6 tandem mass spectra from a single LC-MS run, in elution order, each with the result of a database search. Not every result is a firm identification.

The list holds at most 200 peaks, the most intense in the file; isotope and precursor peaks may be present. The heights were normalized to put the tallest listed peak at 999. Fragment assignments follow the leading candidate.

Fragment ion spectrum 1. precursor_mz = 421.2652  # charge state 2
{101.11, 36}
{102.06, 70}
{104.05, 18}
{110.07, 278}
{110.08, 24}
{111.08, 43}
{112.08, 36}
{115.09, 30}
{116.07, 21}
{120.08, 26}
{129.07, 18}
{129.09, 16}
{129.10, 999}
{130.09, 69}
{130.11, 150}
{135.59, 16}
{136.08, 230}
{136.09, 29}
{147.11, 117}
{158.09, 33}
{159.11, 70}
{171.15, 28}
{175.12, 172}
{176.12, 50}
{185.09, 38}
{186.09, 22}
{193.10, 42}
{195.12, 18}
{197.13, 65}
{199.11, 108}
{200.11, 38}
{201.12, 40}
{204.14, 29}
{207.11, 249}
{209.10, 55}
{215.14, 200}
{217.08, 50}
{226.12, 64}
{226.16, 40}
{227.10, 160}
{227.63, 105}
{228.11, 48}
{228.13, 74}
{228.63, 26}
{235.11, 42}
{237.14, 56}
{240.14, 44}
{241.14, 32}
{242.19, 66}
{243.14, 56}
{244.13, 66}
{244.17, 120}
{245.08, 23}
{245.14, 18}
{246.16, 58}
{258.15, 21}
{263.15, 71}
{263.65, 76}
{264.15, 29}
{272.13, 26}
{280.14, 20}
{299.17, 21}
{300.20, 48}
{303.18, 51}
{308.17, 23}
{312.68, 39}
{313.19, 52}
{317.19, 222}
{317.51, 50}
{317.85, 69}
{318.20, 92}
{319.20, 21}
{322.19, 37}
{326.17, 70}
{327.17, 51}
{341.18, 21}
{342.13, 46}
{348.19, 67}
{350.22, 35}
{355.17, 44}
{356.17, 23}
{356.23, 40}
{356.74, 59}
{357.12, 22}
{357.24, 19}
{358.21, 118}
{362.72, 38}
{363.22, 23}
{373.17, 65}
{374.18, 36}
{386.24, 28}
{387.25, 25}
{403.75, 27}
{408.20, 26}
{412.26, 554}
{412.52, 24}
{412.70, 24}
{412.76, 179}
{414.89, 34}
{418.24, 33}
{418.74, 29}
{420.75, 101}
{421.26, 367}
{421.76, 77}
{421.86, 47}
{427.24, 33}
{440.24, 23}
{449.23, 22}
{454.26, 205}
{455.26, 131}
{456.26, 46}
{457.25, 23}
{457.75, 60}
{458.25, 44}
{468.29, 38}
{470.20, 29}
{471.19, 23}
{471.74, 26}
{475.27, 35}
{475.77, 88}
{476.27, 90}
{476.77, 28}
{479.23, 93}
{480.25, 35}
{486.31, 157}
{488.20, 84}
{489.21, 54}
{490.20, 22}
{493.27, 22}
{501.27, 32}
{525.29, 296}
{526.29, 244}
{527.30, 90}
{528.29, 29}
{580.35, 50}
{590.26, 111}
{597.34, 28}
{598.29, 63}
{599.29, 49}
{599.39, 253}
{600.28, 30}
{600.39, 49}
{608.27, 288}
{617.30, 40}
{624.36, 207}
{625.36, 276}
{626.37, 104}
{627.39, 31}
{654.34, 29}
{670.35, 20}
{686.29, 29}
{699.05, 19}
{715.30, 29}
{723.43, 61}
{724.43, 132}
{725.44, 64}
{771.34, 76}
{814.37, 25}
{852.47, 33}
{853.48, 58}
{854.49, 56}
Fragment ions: {"101.11": "K immonium", "102.06": "a1", "129.10": "y1-H2O", "130.09": "y1-NH3", "130.11": "y1-H2O iso1", "147.11": "y1", "215.14": "a2", "226.16": "y2-H2O", "243.14": "b2", "244.17": "y2", "300.20": "y5++", "341.18": "y3-NH3", "356.23": "internal-LKN", "356.74": "y6++", "357.24": "y6++ iso1", "358.21": "y3", "412.26": "parent-H2O++", "412.76": "parent-H2O++ iso1", "486.31": "y4", "580.35": "b5-H2O", "599.39": "y5", "600.39": "y5 iso1"}
Peptide: ELLKNPK 0.95
Precursor mass error: +10.6 ppm; Intensity explained: 28%; Cleavages seen: 6 of 6; Order taken from the database: none
Probable second peptide in the scan: IKDEKDPEVVAHAAR, charge 4, m/z 420.23; its peaks: y1 175.12, b2 242.19, y2 246.16, y3 317.19, y4 454.26, y5 525.29, y6 624.36, y7 723.43, y8 852.47

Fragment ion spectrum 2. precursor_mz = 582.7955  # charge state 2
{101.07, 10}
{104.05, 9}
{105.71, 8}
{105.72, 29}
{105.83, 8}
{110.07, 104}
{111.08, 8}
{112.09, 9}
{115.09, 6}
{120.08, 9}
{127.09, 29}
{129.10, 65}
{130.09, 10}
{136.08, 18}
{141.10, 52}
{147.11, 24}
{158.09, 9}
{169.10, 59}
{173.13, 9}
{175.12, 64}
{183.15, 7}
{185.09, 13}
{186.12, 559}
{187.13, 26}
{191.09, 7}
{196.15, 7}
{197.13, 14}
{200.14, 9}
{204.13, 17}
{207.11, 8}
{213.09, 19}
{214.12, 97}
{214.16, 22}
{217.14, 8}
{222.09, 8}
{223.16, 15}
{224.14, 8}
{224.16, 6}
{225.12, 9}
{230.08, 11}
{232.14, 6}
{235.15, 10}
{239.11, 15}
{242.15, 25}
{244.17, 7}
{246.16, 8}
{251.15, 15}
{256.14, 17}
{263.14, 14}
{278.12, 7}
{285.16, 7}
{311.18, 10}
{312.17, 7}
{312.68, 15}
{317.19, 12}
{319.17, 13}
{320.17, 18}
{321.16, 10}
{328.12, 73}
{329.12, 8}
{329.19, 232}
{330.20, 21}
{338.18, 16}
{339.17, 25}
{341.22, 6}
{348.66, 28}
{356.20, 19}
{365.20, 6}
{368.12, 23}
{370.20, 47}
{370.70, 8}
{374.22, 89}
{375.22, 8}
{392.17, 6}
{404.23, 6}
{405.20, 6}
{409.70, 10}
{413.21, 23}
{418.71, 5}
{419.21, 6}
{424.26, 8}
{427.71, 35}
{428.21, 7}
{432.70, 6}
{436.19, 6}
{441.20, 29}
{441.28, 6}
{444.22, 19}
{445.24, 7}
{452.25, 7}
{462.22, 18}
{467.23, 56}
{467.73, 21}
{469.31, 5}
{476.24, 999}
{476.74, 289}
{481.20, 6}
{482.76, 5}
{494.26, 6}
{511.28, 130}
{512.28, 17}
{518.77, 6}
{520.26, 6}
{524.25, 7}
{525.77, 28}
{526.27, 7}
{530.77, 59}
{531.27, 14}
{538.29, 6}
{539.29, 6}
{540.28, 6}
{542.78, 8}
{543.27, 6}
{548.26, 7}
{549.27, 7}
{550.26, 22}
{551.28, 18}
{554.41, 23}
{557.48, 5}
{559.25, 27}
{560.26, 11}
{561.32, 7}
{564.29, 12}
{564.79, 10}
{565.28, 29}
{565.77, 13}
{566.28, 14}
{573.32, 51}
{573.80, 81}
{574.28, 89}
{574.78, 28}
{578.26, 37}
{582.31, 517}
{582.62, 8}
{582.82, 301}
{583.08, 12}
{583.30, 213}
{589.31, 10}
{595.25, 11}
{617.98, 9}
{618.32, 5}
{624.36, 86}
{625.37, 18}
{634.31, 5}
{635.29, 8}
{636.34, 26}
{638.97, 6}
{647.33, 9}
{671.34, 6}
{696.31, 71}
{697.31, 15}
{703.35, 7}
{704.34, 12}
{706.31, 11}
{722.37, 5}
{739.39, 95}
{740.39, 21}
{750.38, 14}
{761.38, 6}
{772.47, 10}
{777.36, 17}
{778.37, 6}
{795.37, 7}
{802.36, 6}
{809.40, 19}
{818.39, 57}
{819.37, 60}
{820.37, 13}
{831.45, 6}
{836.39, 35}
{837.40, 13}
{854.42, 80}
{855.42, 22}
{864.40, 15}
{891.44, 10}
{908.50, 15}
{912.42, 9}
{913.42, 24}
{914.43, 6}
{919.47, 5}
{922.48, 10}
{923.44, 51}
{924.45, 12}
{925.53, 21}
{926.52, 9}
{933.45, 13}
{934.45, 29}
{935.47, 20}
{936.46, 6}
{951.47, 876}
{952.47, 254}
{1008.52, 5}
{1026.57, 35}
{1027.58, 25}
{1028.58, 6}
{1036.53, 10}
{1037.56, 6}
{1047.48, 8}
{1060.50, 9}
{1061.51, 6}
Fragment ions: {"110.07": "H immonium", "111.08": "H immonium iso1", "112.09": "R-NH3 immonium", "158.09": "y1-NH3", "175.12": "y1", "185.09": "internal-PD-CO", "186.12": "a2", "187.13": "a2 iso1", "197.13": "internal-VP", "213.09": "internal-PD", "214.12": "b2", "223.16": "internal-LH-CO", "246.16": "y2", "251.15": "internal-LH", "256.14": "y5++", "311.18": "b3", "312.68": "y6++", "317.19": "y3", "328.12": "internal-PDD", "329.12": "internal-PDD iso1", "370.20": "y7++", "370.70": "y7++ iso1", "374.22": "y4", "375.22": "y4 iso1", "418.71": "y8-H2O++", "427.71": "y8++", "441.20": "internal-PDDL", "467.23": "y9-H2O++", "467.73": "y9-H2O++ iso1", "476.24": "y9++", "476.74": "y9++ iso1", "511.28": "y5", "512.28": "y5 iso1", "525.77": "y10++", "526.27": "y10++ iso1", "574.28": "parent-NH3++", "574.78": "parent-NH3++ iso1", "578.26": "internal-PDDLH", "624.36": "y6", "625.37": "y6 iso1", "722.37": "y7-NH3", "739.39": "y7", "740.39": "y7 iso1", "854.42": "y8", "855.42": "y8 iso1", "933.45": "y9-H2O", "934.45": "y9-NH3", "951.47": "y9", "952.47": "y9 iso1"}
Peptide: NVPDDLHGAAR 0.98
Precursor mass error: +7.0 ppm; Intensity explained: 57%; Cleavages seen: 10 of 10; Order taken from the database: none

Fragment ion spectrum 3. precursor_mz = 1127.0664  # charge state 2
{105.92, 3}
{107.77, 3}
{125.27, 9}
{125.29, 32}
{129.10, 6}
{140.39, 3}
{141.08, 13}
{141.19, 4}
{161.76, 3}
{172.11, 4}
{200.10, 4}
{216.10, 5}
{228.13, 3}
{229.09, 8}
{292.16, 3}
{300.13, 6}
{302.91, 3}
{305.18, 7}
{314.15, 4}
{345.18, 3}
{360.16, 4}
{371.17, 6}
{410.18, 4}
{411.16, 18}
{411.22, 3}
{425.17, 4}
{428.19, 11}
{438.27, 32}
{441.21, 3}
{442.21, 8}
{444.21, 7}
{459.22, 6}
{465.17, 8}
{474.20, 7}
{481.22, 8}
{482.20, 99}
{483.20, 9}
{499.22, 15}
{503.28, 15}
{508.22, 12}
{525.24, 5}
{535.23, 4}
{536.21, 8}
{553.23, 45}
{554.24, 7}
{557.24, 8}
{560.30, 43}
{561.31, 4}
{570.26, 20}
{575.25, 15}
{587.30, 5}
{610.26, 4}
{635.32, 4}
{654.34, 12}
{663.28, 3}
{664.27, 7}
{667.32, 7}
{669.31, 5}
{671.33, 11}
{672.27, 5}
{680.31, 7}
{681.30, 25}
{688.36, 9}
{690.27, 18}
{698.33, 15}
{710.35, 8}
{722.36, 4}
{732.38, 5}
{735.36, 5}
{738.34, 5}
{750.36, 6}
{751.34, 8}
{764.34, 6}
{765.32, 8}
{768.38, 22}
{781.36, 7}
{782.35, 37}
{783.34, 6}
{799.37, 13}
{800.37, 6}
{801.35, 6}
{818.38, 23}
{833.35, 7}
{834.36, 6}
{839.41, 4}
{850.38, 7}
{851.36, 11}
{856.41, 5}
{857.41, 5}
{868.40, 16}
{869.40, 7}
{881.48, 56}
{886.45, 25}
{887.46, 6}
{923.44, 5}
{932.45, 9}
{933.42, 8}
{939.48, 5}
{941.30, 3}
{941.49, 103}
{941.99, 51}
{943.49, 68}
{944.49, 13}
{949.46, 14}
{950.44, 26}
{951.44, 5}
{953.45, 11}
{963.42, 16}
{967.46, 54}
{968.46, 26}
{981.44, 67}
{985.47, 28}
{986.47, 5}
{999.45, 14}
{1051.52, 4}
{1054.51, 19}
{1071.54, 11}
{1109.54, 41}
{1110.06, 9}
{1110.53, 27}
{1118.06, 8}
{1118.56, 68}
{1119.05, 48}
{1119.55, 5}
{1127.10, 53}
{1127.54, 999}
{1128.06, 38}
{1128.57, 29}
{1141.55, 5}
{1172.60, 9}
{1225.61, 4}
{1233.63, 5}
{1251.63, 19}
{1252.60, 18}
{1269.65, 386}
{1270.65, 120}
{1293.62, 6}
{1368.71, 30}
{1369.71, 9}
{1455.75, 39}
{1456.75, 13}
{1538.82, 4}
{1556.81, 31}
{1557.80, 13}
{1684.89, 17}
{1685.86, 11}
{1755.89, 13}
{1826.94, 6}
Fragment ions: none made
Peptide: no confident match

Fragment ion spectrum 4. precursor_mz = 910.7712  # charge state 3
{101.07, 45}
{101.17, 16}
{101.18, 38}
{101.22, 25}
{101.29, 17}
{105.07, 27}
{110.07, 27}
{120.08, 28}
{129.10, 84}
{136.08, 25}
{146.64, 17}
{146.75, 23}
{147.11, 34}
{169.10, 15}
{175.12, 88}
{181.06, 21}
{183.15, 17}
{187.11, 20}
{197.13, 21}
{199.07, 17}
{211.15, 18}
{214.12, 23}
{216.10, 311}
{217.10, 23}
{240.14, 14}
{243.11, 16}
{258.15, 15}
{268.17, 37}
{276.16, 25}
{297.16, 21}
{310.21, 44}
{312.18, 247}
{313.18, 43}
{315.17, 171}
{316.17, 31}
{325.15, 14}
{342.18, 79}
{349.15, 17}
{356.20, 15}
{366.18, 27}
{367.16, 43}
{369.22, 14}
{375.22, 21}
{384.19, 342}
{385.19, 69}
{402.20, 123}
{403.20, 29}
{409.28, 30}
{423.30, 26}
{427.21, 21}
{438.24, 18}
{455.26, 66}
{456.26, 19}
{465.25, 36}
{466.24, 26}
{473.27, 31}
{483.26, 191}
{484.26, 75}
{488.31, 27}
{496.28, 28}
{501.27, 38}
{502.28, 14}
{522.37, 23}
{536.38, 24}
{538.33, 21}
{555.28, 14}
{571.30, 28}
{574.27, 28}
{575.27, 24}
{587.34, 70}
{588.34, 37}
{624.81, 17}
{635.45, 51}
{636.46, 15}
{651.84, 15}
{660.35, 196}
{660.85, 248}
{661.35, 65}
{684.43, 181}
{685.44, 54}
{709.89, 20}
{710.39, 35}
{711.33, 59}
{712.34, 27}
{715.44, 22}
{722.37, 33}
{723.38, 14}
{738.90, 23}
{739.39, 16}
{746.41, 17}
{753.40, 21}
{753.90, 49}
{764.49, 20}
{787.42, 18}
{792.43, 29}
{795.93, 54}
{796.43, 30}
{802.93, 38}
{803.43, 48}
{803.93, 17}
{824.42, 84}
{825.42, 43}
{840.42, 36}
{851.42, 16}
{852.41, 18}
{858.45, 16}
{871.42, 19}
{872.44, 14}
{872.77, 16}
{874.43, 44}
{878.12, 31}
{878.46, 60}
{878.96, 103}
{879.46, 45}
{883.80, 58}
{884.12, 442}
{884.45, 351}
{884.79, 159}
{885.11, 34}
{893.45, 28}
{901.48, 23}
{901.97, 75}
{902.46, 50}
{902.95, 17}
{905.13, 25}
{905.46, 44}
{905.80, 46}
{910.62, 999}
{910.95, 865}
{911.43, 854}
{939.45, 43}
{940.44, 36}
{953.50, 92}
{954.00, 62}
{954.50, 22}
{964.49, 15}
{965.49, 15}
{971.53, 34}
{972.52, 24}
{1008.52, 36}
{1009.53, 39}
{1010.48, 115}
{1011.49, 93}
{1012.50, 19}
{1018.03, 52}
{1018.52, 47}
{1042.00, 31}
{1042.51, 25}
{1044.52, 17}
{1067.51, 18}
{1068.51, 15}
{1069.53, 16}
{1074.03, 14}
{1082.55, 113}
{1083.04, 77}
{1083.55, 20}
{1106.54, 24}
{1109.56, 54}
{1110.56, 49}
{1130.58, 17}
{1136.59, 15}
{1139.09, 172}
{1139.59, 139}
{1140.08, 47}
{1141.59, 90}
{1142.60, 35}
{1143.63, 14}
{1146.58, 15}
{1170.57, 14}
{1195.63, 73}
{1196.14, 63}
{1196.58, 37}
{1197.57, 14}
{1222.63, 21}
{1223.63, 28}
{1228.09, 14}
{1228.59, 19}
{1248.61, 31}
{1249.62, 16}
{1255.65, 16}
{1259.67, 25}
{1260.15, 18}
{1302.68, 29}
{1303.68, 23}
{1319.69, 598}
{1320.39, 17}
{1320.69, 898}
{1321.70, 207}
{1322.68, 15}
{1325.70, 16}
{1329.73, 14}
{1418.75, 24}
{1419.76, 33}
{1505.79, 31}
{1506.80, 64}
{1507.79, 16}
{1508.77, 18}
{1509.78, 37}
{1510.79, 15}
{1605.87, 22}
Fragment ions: {"120.08": "F immonium", "129.10": "y1-H2O", "136.08": "Y immonium", "147.11": "y1", "216.10": "a3", "217.10": "a3 iso1", "258.15": "y2-H2O", "276.16": "y2", "384.19": "y6++", "624.81": "y10++", "852.41": "b8", "1042.00": "y18++", "1042.51": "y18++ iso1", "1170.57": "b21++", "1228.09": "b22++", "1228.59": "b22++ iso1", "1248.61": "y10"}
Peptide: DAGFEKGFEVSMIAPNNRYVNDEK 0.25; or another sequence or form 0.75
Probable second peptide in the scan: SQVSVPLVADIHFDHR, charge 2, m/z 910.49; its peaks: y1 175.12, y2 312.18, b3 315.17, b4 402.20, y3 427.21, b5 501.27, y4 574.27, y6 824.42, y7 939.45, y8 1010.48, y9 1109.56, y11 1319.69, y13 1505.79

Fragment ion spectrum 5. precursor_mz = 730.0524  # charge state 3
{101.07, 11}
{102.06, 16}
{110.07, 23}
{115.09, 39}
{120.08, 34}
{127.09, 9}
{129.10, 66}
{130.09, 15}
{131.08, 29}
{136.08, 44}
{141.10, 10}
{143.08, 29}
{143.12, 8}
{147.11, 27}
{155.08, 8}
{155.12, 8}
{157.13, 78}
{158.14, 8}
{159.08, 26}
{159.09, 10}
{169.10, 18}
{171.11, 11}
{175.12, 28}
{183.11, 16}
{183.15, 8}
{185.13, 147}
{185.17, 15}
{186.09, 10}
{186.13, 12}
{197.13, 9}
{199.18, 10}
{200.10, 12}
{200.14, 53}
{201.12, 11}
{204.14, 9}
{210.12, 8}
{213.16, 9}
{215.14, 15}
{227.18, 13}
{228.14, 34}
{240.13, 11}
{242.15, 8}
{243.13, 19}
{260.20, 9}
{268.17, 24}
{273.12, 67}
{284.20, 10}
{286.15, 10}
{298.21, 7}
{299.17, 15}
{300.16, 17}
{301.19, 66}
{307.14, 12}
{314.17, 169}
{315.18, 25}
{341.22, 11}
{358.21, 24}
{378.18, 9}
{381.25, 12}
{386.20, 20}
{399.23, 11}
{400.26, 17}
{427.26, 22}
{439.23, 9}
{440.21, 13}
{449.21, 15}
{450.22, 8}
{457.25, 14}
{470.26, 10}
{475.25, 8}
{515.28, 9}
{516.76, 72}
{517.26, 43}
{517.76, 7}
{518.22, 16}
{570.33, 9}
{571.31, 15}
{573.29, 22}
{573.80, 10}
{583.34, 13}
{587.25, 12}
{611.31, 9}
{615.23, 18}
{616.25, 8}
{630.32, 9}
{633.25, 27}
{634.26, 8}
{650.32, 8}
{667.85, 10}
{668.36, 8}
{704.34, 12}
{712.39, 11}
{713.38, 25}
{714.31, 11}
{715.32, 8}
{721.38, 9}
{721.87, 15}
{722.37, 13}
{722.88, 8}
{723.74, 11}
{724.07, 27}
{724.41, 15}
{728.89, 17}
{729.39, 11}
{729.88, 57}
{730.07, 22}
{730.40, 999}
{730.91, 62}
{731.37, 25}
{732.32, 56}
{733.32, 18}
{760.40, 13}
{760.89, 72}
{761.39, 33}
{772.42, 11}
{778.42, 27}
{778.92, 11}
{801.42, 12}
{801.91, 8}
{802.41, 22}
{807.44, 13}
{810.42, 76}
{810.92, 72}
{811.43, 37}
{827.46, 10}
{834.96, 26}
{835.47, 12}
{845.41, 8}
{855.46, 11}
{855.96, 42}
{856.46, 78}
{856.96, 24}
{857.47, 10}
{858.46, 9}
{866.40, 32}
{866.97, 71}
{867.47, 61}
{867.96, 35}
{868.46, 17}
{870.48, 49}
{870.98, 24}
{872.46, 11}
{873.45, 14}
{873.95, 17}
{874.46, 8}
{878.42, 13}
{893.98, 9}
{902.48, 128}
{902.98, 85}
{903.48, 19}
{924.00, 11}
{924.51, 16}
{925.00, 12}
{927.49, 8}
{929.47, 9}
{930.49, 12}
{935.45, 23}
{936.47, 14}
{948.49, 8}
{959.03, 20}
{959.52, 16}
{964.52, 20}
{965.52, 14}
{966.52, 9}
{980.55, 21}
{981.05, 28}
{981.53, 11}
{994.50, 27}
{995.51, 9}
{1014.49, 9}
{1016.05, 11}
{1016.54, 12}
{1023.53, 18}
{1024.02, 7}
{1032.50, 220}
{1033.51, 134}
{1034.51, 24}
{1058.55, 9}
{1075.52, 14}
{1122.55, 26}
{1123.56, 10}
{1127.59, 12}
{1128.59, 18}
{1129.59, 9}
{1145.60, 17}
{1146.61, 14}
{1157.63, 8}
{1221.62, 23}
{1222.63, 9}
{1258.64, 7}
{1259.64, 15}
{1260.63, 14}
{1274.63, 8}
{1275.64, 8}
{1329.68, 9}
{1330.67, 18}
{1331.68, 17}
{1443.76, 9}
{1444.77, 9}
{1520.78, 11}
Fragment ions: none made
Peptide: unknown
Some peaks fit a peptide that may have been co-isolated: ALELPGFTDDVPGK, charge 2, m/z 729.88; its peaks: y1 147.11, b2 185.13, y2 204.14, y3 301.19, b3 314.17, y5 515.28, y8 878.42, y9 935.45, y10 1032.50, y12 1274.63

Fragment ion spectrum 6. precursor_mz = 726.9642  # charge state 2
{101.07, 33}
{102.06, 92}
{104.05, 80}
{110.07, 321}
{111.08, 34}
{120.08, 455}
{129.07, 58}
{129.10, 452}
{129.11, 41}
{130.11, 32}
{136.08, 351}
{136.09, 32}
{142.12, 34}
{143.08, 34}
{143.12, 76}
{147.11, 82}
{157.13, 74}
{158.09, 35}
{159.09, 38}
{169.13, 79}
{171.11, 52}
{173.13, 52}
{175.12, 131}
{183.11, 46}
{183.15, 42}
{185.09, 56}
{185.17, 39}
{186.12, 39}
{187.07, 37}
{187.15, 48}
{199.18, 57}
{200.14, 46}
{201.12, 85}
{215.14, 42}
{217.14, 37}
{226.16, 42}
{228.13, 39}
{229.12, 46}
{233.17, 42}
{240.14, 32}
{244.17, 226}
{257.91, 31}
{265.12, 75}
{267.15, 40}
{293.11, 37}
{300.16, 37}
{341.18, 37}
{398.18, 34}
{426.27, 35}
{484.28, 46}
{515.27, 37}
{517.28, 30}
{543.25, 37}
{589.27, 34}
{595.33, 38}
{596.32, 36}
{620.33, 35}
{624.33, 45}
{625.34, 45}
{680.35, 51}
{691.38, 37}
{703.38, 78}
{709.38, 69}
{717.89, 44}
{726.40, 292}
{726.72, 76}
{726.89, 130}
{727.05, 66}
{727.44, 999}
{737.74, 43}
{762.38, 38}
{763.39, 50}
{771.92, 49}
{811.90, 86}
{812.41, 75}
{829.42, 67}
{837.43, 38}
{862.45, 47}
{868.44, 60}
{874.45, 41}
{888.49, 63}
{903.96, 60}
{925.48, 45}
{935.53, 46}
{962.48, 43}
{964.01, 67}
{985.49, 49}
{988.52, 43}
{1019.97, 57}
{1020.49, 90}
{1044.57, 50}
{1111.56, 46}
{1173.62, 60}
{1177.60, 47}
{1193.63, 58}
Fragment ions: none made
Peptide: unidentified

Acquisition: Species in the dataset: Nitratidesulfovibrio vulgaris str. Hildenborough and Methanococcus maripaludis S2. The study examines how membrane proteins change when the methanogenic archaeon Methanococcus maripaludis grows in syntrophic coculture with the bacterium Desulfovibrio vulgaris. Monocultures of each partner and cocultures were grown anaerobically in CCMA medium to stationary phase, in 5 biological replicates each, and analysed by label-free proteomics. Conditions of this sample: material: whole cells; medium: CCMA medium, anaerobic, 37 °C; time: stationary phase. Digested with trypsin. Instrument: Orbitrap Exploris 480 (fragmentation by HCD).